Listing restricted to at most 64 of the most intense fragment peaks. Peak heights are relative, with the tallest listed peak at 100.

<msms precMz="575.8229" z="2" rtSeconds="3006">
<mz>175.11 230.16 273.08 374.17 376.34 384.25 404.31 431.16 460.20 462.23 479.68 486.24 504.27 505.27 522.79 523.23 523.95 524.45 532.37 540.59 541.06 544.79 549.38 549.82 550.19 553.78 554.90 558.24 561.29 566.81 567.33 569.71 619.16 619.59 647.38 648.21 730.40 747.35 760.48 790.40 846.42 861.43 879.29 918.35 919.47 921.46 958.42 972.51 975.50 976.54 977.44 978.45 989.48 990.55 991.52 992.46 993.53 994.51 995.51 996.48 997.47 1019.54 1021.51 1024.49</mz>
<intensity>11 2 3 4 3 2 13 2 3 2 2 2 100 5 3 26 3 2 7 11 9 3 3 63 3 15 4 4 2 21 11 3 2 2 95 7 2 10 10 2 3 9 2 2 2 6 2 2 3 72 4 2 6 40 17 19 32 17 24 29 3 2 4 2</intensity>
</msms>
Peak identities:
y1 +R	175.11
y4 +LTD	504.27
y6 +QD	747.35
b1 +[TMTpro]-V	404.31
b2 +Q	532.37
b3 +D	647.38
b4 +L	760.48
b5 +T	861.43
b6 +D	976.54
y2-17	273.08
y4-18	486.24
y6-17	730.40
a1	376.34
precursor-18^2	566.81
y4 13C	505.27
b3 13C	648.21
b6 13C	977.44
Candidate: [TMTpro]-VQDLTDR - very strong
Mods: a TMTpro tag on the N-terminus | Elemental formula: C42[13C]7H84N12[15N]2O17 | Monoisotopic mass: 1149.6314 Da | Share of listed intensity explained: 48% | Taxon: Streptomyces formicae | Measured neutral mass: 1149.631 Da | Residues whose order the peaks leave open: none

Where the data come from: The origin of the sample is Streptomyces formicae. Sample conditions: material: whole-cell biomass; medium: SFM agar; time: 5 days growth. The proteins were cleaved with trypsin. MS/MS on Orbitrap Eclipse, fragmentation by CID. Low-resolution MS/MS; allow 0.5 m/z on fragment masses.